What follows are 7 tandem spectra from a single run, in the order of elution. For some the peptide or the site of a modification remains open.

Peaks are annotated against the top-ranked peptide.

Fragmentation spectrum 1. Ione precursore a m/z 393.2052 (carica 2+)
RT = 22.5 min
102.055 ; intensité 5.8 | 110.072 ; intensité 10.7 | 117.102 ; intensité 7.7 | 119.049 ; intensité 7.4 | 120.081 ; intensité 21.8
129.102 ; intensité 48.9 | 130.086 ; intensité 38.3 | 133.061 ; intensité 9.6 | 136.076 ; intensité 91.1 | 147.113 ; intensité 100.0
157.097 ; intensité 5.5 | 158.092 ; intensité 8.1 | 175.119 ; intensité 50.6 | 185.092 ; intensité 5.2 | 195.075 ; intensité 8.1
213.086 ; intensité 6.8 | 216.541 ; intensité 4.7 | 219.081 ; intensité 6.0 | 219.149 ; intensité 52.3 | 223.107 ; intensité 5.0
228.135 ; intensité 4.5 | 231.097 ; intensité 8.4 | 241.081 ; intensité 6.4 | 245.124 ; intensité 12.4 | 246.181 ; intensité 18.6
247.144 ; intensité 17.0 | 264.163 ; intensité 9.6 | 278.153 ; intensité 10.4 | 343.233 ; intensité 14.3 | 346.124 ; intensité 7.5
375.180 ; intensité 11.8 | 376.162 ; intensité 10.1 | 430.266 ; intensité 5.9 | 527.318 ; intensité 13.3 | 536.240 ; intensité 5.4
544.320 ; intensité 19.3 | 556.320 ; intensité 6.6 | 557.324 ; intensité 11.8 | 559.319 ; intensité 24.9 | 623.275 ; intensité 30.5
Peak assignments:
147.113: y1 +K
246.181: y2 +V
343.233: y3 +P
430.266: y4 +S
527.318: y5 +P
264.163: y5^2+
129.102: y1-H2O
130.086: y1-NH3
241.081: b2-H2O
102.055: a1
231.097: a2
Best match: EEPSPVK (prob. 0.95)
Molecular formula: C34H56N8O13 | Calculated mass: 784.3967 Da

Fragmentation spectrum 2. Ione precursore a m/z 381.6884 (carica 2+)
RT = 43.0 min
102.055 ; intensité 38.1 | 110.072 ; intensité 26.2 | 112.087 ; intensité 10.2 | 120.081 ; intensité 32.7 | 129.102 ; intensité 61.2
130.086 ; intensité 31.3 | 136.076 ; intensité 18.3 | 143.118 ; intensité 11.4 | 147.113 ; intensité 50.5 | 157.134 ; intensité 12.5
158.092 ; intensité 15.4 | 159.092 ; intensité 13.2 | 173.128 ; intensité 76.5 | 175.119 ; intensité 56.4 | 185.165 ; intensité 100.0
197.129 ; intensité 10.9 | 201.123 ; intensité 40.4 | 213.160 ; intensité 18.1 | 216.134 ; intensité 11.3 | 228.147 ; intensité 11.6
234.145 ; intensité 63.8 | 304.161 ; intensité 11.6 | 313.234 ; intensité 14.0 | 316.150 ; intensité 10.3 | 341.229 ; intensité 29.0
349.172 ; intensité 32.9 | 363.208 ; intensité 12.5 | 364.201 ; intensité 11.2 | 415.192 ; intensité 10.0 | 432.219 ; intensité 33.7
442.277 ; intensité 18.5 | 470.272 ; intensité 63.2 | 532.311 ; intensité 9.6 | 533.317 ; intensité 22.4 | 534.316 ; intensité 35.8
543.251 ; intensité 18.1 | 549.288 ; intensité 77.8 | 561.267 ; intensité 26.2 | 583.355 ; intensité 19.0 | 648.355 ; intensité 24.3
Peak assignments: nothing assigned
Best match: unassigned

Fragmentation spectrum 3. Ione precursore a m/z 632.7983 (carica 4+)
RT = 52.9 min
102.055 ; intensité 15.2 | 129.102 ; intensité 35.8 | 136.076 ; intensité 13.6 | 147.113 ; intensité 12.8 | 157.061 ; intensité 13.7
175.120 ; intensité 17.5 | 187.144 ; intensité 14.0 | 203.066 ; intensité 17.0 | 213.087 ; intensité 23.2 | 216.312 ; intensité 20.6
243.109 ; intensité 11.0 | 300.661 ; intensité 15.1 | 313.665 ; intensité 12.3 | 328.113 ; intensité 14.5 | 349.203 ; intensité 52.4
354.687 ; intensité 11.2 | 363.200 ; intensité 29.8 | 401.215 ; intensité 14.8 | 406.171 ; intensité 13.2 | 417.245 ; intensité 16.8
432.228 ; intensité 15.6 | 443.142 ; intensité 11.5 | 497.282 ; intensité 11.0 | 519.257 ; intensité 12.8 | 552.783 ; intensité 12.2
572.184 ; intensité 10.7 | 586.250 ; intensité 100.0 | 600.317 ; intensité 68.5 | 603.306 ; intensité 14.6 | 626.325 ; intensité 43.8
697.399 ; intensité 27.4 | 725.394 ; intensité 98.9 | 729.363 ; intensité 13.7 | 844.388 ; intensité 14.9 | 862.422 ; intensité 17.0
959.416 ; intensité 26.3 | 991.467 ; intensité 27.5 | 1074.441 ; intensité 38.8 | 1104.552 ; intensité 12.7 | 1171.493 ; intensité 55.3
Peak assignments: nothing assigned
Best match: no reliable match
Several fragments fit a peptide of similar m/z: KRPDEVPDDDEPAGPMK [z=3] - y1 147.113, y4 432.228, b4 497.282, y6 600.317, b5 626.325, b6 725.394, y7 729.363, y8 844.388, y9 959.416, y10 1074.441, y11 1171.493

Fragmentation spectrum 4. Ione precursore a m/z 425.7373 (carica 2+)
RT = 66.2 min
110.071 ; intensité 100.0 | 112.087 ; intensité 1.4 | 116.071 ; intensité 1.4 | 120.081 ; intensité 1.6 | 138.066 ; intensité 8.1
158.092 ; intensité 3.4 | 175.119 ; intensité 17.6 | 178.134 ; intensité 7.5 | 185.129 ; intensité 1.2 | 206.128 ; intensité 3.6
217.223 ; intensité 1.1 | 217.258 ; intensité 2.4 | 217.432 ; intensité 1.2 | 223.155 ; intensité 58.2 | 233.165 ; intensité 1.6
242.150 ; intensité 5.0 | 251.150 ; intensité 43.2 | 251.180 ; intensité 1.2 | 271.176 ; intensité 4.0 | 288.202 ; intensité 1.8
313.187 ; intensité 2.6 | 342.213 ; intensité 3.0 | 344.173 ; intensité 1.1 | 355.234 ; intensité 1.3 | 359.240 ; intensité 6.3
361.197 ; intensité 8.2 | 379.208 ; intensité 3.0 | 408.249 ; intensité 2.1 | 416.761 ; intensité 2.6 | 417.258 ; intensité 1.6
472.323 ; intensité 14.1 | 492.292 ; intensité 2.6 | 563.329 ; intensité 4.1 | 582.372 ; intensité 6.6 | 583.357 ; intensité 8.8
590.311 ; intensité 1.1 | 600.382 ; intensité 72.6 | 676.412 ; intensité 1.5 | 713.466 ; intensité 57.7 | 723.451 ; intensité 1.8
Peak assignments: nothing assigned
Best match: unassigned

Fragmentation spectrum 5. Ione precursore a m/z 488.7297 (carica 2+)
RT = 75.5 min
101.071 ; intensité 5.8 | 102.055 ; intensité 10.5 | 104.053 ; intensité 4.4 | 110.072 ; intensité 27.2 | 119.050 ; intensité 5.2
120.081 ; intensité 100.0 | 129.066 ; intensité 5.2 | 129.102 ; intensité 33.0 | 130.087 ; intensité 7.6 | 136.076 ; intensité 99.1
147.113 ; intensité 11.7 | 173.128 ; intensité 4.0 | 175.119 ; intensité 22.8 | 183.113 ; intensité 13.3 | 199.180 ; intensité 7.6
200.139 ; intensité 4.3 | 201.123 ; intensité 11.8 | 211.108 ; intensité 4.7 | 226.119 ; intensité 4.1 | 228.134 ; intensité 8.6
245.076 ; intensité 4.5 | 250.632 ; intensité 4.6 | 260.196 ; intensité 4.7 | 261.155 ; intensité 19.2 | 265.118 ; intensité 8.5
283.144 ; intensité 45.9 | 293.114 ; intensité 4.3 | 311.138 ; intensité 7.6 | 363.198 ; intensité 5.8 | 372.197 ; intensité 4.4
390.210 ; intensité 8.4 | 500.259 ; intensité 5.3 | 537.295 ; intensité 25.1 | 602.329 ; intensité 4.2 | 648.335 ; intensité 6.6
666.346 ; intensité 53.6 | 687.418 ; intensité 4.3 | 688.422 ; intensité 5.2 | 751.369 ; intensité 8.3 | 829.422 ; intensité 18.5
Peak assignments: nothing assigned
Best match: unassigned

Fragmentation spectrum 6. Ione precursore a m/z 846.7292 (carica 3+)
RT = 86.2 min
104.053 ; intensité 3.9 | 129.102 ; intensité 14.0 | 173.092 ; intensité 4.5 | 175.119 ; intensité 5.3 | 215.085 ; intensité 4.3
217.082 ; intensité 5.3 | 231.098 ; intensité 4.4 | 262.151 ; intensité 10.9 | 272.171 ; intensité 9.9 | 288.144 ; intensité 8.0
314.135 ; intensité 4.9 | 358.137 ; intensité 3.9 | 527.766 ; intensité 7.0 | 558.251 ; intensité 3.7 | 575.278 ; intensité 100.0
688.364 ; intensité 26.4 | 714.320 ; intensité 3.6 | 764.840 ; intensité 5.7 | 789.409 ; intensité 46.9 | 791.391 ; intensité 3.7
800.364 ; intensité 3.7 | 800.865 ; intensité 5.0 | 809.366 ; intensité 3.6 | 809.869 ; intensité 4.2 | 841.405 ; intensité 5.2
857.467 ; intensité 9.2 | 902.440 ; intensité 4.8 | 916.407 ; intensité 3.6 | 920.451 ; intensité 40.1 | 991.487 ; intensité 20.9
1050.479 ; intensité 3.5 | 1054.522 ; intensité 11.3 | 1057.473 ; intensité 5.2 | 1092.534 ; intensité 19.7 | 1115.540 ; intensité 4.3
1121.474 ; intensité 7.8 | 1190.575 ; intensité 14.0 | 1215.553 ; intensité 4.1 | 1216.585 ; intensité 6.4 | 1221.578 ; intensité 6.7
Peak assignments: nothing assigned
Best match: unidentified

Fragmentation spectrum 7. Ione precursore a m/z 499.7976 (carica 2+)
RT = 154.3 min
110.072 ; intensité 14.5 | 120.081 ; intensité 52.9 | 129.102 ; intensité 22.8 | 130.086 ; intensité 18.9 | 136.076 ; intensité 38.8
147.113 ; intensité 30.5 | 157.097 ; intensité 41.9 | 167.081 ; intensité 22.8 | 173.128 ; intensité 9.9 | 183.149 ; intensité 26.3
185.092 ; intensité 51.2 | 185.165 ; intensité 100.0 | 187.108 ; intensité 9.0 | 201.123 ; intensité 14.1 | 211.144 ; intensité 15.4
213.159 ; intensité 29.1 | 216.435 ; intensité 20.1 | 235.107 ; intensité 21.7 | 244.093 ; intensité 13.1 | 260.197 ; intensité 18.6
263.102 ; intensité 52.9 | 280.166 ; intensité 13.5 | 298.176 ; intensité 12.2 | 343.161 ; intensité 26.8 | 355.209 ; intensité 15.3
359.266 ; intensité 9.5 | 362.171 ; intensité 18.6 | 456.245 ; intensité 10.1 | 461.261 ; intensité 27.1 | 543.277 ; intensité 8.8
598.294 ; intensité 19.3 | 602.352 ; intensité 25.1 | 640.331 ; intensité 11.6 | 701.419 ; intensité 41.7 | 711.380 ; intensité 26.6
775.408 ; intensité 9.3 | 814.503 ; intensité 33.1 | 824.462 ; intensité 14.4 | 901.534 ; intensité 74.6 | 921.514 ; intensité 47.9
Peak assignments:
147.113: y1 +K
602.352: y5
701.419: y6 +V
814.503: y7 +I
185.092: b2 +SP
298.176: b3 +I
129.102: y1-H2O
130.086: y1-NH3
167.081: b2-H2O
280.166: b3-H2O
157.097: a2
343.161: internal-VEN
456.245: internal-LVEN
Best match: SPIVLVENK (prob. 0.80)
Likely co-fragmented peptide: LVFDVPLLNEHAK [z=3] - b2 213.159, y3 355.209, y5 598.294, y6 711.380, y7 824.462, y8 921.514

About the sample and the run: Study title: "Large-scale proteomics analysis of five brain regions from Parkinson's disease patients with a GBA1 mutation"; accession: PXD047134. The analysed material came from Homo sapiens. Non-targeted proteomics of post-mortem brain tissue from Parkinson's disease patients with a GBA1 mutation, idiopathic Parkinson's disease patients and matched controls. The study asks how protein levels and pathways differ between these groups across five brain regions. Experimental condition: material: brain tissue; clinical group: idiopathic Parkinson's disease. The digesting enzyme was trypsin. Note that the data were acquired on Q Exactive HF with HCD fragmentation.